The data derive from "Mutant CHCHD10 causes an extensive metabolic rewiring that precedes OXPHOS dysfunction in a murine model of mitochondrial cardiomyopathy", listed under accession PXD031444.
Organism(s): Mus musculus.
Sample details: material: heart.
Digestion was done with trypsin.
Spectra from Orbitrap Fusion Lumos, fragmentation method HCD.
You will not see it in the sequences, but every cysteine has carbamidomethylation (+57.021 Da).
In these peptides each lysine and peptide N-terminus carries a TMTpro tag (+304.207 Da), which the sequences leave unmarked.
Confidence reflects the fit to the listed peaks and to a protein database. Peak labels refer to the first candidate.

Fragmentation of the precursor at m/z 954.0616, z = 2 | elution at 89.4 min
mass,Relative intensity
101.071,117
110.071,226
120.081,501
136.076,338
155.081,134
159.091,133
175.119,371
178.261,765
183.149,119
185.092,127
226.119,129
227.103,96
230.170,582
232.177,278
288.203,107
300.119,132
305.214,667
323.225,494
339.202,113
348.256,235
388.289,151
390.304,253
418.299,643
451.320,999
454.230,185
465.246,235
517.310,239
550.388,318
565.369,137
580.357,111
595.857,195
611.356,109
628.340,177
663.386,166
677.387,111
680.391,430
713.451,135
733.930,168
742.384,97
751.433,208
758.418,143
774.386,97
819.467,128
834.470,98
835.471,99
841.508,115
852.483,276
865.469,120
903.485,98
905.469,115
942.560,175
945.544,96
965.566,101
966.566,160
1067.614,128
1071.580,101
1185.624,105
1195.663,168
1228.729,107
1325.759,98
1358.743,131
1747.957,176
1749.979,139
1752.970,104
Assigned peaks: y1 +K = 451.320, y2 +V = 550.388, y3 +Y = 713.451, y4 +Q = 841.508, y5 +T = 942.560, b1 +L = 418.299, b2 +F = 565.369, b3 +D = 680.391, b4 +A = 751.433, b5 +T = 852.483, b6 +L = 965.566, b5-H2O = 834.470, a1 = 390.304, p-NH3^2+ = 945.544, immonium Q = 101.071, immonium F = 120.081, immonium Y = 136.076, intact tag = 305.214, b5-H2O iso1 = 835.471
Best hit: LFDATLTQYVK
Estimated probability: 0.99
Mods: only the fixed ones
Calculated mass: 1906.1061 Da
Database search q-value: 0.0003
Protein match: Tetratricopeptide repeat protein 38 (Ttc38, A3KMP2)
Protein positions: 26-36
Protein's organism: Mus musculus
Precursor neutral mass: 1906.109 Da